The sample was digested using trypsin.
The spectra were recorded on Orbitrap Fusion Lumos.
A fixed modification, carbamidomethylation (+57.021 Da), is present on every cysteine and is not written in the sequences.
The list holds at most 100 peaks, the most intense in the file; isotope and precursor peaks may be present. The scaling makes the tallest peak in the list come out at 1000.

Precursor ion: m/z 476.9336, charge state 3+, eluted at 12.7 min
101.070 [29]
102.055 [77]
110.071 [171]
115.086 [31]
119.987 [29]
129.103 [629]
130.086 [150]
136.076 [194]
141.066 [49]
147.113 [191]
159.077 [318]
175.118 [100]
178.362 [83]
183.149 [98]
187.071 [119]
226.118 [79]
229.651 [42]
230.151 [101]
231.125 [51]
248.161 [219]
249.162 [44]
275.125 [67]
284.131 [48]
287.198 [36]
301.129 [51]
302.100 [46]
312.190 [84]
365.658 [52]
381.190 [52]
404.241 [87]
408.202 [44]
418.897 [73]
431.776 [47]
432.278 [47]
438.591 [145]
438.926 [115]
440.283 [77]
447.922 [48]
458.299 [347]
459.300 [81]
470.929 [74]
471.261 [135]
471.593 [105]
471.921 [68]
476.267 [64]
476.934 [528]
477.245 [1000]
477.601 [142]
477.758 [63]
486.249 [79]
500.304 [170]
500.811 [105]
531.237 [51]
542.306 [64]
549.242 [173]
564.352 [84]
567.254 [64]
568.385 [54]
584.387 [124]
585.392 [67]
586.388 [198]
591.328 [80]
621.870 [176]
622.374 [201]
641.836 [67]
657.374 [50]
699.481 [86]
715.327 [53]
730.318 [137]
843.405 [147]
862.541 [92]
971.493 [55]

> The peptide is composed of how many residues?
12 residues long.

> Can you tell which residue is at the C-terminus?
The residue is lysine (K).

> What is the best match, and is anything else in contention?
DADKHYIKPITK (99%)

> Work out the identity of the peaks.
imm H	110.071
y1-H2O	129.103
y1-NH3	130.086
imm Y	136.076
y1	147.113
a2	159.077
b2	187.071
y4(2+)	229.651
y2-H2O	230.151
y2	248.161
y2 isotope	249.162
b5-H2O(2+)	275.125
b5(2+)	284.131
internal-HY	301.129
b3	302.100
internal-PIT	312.190
b6(2+)	365.658
internal-DKH	381.190
y7(2+)	431.776
y7(2+) isotope	432.278
y11(3+)	438.591
y11(3+) isotope	438.926
y4-H2O	440.283
y4	458.299
y4 isotope	459.300
parent-H2O(3+)	470.929
parent-NH3(3+)	471.261
parent-NH3(3+) isotope	471.593
parent(3+)	476.934
b8(2+)	486.249
y8(2+)	500.304
y8(2+) isotope	500.811
internal-KHYI	542.306
b5-H2O	549.242
y9(2+)	564.352
b5	567.254
y5-H2O	568.385
y5	586.388
b10(2+)	591.328
y10(2+)	621.870
y10(2+) isotope	622.374
b11(2+)	641.836
y11(2+)	657.374
y6	699.481
b6	730.318
b7	843.405
y7	862.541
b8	971.493